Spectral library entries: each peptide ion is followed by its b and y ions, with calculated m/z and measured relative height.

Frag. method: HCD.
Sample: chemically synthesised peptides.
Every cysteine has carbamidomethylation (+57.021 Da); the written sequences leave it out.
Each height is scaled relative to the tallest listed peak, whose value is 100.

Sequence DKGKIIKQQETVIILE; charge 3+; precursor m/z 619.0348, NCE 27
mass_to_charge = 148.060 y = 42.99 ion = y1
mass_to_charge = 244.129 y = 2.00 ion = b2
mass_to_charge = 261.145 y = 48.00 ion = y2
mass_to_charge = 374.229 y = 3.00 ion = y3
mass_to_charge = 429.246 y = 2.00 ion = b4
mass_to_charge = 542.330 y = 3.00 ion = b5
mass_to_charge = 584.838 y = 1.00 ion = b10(2+)
mass_to_charge = 635.362 y = 3.00 ion = b11(2+)
mass_to_charge = 655.414 y = 9.00 ion = b6
mass_to_charge = 684.896 y = 29.00 ion = b12(2+)
mass_to_charge = 741.438 y = 96.00 ion = b13(2+)
mass_to_charge = 797.980 y = 100.00 ion = b14(2+)
mass_to_charge = 854.522 y = 18.99 ion = b15(2+)

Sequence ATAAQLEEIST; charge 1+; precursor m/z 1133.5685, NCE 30
mass_to_charge = 173.092 y = 16.00 ion = b2
mass_to_charge = 207.098 y = 5.00 ion = y2
mass_to_charge = 244.129 y = 35.01 ion = b3
mass_to_charge = 315.166 y = 72.02 ion = b4
mass_to_charge = 443.225 y = 98.00 ion = b5
mass_to_charge = 556.309 y = 99.02 ion = b6
mass_to_charge = 685.352 y = 79.98 ion = b7
mass_to_charge = 814.394 y = 100.00 ion = b8
mass_to_charge = 927.478 y = 18.99 ion = b9

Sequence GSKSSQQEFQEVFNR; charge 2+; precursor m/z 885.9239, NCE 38
mass_to_charge = 145.061 y = 7.00 ion = b2
mass_to_charge = 175.119 y = 71.00 ion = y1
mass_to_charge = 273.156 y = 18.99 ion = b3
mass_to_charge = 289.162 y = 28.00 ion = y2
mass_to_charge = 360.188 y = 45.00 ion = b4
mass_to_charge = 436.230 y = 66.99 ion = y3
mass_to_charge = 447.220 y = 11.00 ion = b5
mass_to_charge = 535.299 y = 70.02 ion = y4
mass_to_charge = 575.278 y = 11.00 ion = b6
mass_to_charge = 664.341 y = 46.00 ion = y5
mass_to_charge = 703.337 y = 3.00 ion = b7
mass_to_charge = 792.400 y = 46.00 ion = y6
mass_to_charge = 813.897 y = 6.00 ion = y13(2+)
mass_to_charge = 832.380 y = 3.00 ion = b8
mass_to_charge = 939.468 y = 100.00 ion = y7
mass_to_charge = 979.448 y = 2.00 ion = b9
mass_to_charge = 1068.511 y = 83.98 ion = y8
mass_to_charge = 1196.569 y = 68.02 ion = y9
mass_to_charge = 1324.628 y = 29.00 ion = y10
mass_to_charge = 1411.660 y = 52.00 ion = y11
mass_to_charge = 1498.692 y = 52.98 ion = y12

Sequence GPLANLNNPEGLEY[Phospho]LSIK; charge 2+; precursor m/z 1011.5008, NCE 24
mass_to_charge = 147.113 y = 5.00 ion = y1
mass_to_charge = 339.203 y = 8.00 ion = b4
mass_to_charge = 347.229 y = 23.00 ion = y3
mass_to_charge = 453.246 y = 8.00 ion = b5
mass_to_charge = 566.330 y = 10.00 ion = b6
mass_to_charge = 794.416 y = 23.00 ion = b8
mass_to_charge = 842.403 y = 10.00 ion = y14(2+)
mass_to_charge = 877.922 y = 20.00 ion = y15(2+)
mass_to_charge = 1002.491 y = 100.00 ion = y8
mass_to_charge = 1020.511 y = 11.00 ion = b10
mass_to_charge = 1228.586 y = 87.99 ion = y10
mass_to_charge = 1342.629 y = 31.01 ion = y11
mass_to_charge = 1456.672 y = 28.00 ion = y12
mass_to_charge = 1683.799 y = 8.00 ion = y14

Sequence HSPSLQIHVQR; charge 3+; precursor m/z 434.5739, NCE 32
mass_to_charge = 175.119 y = 13.00 ion = y1
mass_to_charge = 225.098 y = 50.98 ion = b2
mass_to_charge = 261.637 y = 1.00 ion = b5(2+)
mass_to_charge = 270.156 y = 23.00 ion = y4(2+)
mass_to_charge = 303.178 y = 15.00 ion = y2
mass_to_charge = 326.698 y = 4.00 ion = y5(2+)
mass_to_charge = 390.727 y = 3.00 ion = y6(2+)
mass_to_charge = 402.246 y = 34.01 ion = y3
mass_to_charge = 409.183 y = 9.00 ion = b4
mass_to_charge = 447.269 y = 6.00 ion = y7(2+)
mass_to_charge = 450.738 y = 2.00 ion = b8(2+)
mass_to_charge = 490.785 y = 9.00 ion = y8(2+)
mass_to_charge = 522.267 y = 15.00 ion = b5
mass_to_charge = 539.305 y = 100.00 ion = y4
mass_to_charge = 582.828 y = 11.00 ion = y10(2+)
mass_to_charge = 650.326 y = 10.00 ion = b6
mass_to_charge = 652.389 y = 35.01 ion = y5
mass_to_charge = 763.410 y = 11.00 ion = b7
mass_to_charge = 780.448 y = 26.00 ion = y6
mass_to_charge = 893.532 y = 9.00 ion = y7
mass_to_charge = 980.564 y = 14.00 ion = y8

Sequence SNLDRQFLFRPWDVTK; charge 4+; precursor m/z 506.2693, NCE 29
mass_to_charge = 147.113 y = 14.00 ion = y1
mass_to_charge = 202.082 y = 32.01 ion = b2
mass_to_charge = 248.160 y = 12.00 ion = y2
mass_to_charge = 293.651 y = 5.00 ion = b5(2+)
mass_to_charge = 347.229 y = 13.00 ion = y3
mass_to_charge = 524.782 y = 36.01 ion = y8(2+)
mass_to_charge = 531.628 y = 15.00 ion = y12(3+)
mass_to_charge = 569.970 y = 50.00 ion = y13(3+)
mass_to_charge = 581.324 y = 35.01 ion = y9(2+)
mass_to_charge = 586.294 y = 2.00 ion = b5
mass_to_charge = 607.665 y = 100.00 ion = y14(3+)
mass_to_charge = 645.679 y = 32.01 ion = y15(3+)
mass_to_charge = 654.859 y = 15.00 ion = y10(2+)
mass_to_charge = 714.353 y = 2.00 ion = b6
mass_to_charge = 745.388 y = 2.00 ion = y6
mass_to_charge = 838.421 y = 10.00 ion = b13(2+)

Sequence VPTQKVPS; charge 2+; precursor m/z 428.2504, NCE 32
mass_to_charge = 197.128 y = 7.00 ion = b2
mass_to_charge = 203.103 y = 100.00 ion = y2
mass_to_charge = 277.668 y = 3.00 ion = b5(2+)
mass_to_charge = 302.171 y = 6.00 ion = y3
mass_to_charge = 378.716 y = 64.01 ion = y7(2+)
mass_to_charge = 426.235 y = 3.00 ion = b4
mass_to_charge = 430.266 y = 5.00 ion = y4
mass_to_charge = 554.330 y = 52.98 ion = b5
mass_to_charge = 558.325 y = 9.00 ion = y5
mass_to_charge = 653.398 y = 8.00 ion = b6
mass_to_charge = 659.372 y = 10.00 ion = y6
mass_to_charge = 756.425 y = 2.00 ion = y7